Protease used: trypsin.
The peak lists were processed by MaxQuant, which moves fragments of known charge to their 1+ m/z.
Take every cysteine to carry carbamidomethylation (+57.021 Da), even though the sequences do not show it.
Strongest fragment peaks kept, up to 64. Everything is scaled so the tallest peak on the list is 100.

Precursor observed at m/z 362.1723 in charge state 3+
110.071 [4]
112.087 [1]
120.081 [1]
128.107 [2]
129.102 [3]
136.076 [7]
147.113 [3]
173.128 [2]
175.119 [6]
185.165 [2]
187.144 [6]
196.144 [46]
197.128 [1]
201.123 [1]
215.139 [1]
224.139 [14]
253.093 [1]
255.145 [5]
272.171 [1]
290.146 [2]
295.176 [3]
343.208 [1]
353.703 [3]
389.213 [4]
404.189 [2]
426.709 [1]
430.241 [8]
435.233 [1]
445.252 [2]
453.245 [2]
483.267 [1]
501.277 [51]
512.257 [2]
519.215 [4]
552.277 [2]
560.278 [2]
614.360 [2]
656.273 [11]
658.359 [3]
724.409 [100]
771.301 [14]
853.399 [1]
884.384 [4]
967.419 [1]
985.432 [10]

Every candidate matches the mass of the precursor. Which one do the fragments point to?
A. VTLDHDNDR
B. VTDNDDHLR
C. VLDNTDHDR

A

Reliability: 99%
Fragment ions:
175.119 y1
290.146 y2
404.189 y3
519.215 y4
656.273 y5
771.301 y6
884.384 y7
985.432 y8
201.123 b2
967.419 y8-H2O
173.128 a2
110.071 immonium H
112.087 immonium R-NH3